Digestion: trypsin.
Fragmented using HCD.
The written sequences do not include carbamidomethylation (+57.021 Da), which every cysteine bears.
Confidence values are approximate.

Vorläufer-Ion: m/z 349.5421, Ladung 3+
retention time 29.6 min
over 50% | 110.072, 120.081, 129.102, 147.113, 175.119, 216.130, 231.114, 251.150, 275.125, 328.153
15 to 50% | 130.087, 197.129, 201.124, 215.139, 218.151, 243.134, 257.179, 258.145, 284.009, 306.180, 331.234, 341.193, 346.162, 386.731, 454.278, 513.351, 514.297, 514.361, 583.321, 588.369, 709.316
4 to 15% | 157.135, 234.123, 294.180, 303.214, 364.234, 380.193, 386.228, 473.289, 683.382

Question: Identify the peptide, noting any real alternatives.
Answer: HHAISAVLAK (near certain)

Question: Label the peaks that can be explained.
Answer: 110.072 (Imm-H), 129.102 (y1-18), 328.153 (b3-18), 275.125 (b2), 147.113 (y1), 346.162 (b3), 218.151 (y2), 331.234 (y3), 201.124 (y2-17), 588.369 (y6), 130.087 (y1-17), 258.145 (int SAV)